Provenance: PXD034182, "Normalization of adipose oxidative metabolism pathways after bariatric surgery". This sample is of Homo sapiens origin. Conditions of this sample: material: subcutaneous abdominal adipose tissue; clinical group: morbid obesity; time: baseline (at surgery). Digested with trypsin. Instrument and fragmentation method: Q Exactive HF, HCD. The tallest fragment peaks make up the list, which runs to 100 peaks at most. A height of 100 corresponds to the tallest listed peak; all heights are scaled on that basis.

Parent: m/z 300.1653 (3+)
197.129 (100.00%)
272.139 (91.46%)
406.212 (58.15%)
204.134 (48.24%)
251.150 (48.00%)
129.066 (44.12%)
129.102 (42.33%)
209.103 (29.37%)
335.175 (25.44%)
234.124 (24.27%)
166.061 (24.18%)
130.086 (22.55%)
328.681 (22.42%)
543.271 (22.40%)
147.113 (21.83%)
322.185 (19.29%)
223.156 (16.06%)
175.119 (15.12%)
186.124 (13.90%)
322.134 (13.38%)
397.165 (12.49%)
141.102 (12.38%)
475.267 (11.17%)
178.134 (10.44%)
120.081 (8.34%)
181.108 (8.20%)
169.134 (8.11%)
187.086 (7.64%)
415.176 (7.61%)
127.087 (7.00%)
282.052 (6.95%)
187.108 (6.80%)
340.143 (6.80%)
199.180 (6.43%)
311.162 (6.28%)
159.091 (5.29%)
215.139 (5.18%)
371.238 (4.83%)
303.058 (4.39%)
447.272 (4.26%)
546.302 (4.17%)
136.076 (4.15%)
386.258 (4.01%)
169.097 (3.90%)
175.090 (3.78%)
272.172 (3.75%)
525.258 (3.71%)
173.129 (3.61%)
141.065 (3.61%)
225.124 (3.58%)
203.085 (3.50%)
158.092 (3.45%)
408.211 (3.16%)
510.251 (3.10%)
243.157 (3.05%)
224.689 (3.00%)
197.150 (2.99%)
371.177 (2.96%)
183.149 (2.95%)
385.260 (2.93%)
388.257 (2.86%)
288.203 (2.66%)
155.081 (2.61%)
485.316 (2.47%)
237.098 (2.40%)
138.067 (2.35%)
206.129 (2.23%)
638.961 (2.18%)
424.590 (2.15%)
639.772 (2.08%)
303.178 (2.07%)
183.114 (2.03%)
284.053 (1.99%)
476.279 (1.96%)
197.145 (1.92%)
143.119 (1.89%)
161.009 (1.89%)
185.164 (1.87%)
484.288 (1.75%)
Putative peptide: EILHAMGK
Confidence in the match: almost certain
Modified residues: none | Mass error: -0.2 ppm | Intensity explained: 45% | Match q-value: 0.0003 | From protein: Amine oxidase [flavin-containing] B (MAOB, P27338) | Position in protein: 449-456 | Order not shown by the fragments: E1-I2
Labelled peaks:
272.139: y5++
406.212: y4
204.134: y2
129.102: y1-H2O
335.175: y3
130.086: y1-NH3
328.681: y6++
543.271: y5
147.113: y1
322.185: internal LHA
186.124: y2-H2O
397.165: internal HAMG
475.267: b4-H2O
187.108: y2-NH3
340.143: internal HAM
215.139: a2
546.302: b5-H2O
225.124: b2-H2O